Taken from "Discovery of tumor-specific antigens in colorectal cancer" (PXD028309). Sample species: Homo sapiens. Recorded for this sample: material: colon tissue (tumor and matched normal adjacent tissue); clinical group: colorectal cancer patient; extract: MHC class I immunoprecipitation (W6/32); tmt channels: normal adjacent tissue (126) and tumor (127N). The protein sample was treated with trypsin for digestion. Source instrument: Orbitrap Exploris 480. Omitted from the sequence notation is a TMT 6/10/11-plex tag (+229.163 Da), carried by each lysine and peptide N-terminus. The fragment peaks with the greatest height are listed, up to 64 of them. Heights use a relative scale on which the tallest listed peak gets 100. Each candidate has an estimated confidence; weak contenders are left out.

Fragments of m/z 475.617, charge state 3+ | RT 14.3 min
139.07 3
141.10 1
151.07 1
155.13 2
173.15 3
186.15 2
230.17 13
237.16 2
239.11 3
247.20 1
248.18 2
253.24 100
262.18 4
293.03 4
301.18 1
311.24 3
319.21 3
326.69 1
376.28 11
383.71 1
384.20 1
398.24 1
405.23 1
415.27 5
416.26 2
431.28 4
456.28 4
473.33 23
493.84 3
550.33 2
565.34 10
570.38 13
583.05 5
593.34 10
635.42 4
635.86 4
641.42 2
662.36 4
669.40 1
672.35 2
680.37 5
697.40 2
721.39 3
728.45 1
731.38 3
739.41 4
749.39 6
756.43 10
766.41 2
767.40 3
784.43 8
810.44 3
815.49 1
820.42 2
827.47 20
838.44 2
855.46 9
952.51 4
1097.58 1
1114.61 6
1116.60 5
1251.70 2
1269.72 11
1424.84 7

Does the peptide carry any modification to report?
None to report.

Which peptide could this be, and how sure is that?
  SRHSSAPPK | 99%

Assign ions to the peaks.
ion	m/z
y1	376.28
y2	473.33
y3	570.38
y4	641.42
y5	728.45
y6	815.49
b2²⁺	237.16
b4	697.40
b5	784.43
b6	855.46
b7	952.51
b2-NH3	456.28
b3-NH3	593.34
b4-NH3	680.37
b5-H2O	766.41
b5-NH3	767.40
b5-H2O²⁺	383.71
b5-NH3²⁺	384.20
b6-NH3	838.44
a4	669.40
a5	756.43
a6	827.47
parent	1424.84
intact tag	230.17

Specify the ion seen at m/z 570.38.
mz=570.38; ion=y3; description=the last 3 residues (PPK), charge 1+

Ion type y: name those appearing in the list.
y1, y2, y3, y4, y5 and y6.

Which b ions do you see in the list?
b2, b4, b5, b6 and b7.

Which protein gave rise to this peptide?
FACT complex subunit SPT16 (SUPT16H, Q9Y5B9), residues 1035 to 1043.